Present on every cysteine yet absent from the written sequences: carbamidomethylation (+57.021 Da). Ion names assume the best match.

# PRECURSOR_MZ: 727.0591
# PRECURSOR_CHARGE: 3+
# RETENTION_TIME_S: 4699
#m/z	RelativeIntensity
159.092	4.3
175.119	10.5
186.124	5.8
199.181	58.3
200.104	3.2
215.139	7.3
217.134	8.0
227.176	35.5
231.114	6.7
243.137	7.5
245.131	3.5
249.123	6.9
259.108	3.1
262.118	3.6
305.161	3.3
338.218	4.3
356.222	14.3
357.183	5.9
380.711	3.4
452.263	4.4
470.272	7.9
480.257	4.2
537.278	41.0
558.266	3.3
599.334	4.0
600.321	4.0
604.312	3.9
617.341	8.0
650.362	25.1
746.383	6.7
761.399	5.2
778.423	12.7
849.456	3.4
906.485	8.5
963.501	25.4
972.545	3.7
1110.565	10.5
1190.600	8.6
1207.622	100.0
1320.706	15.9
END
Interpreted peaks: 175.119 = y(1) +R; 480.257 = y(4) +SAF; 537.278 = y(5) +G; 650.362 = y(6) +I; 778.423 = y(7) +Q; 849.456 = y(8) +A; 906.485 = y(9) +G; 963.501 = y(10) +G; 1110.565 = y(11) +F; 1207.622 = y(12) +P; 604.312 = y(12)++; 1320.706 = y(13) +L; 227.176 = b(2) +LL; 356.222 = b(3) +E; 972.545 = b(9); 305.161 = y(2)-NH3; 761.399 = y(7)-NH3; 380.711 = y(7)-H2O++; 1190.600 = y(12)-NH3; 600.321 = b(11)-NH3++; 199.181 = a(2); 186.124 = internal GK; 200.104 = internal AQ; 217.134 = internal PF-CO; 245.131 = internal PF; 262.118 = internal FN; 558.266 = internal PFGGAQ
Suggested sequence: LLEFNGGKLPFGGAQIGSAFR
Estimated confidence: 99%
Competing matches: none close
Modified residues: none; Elemental formula: C101H155N27O27; Intensity explained: 85%; Bonds covered: 13 of 20; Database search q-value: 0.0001; Protein: glycine--tRNA ligase (DPMN_058679, A0A9D4C2M6); Protein positions: 121-141; Organism: Dreissena polymorpha; Precursor neutral mass: 2178.155 Da; Order not shown by the fragments: F4-K8, S18-F20

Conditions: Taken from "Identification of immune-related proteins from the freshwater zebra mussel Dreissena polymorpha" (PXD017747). Sampled organism(s): Dreissena polymorpha. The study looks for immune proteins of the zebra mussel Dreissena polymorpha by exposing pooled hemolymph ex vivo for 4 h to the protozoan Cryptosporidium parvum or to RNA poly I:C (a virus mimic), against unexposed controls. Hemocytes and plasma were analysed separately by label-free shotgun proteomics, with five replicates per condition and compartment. Enzyme: trypsin. Acquisition was done on Q Exactive HF.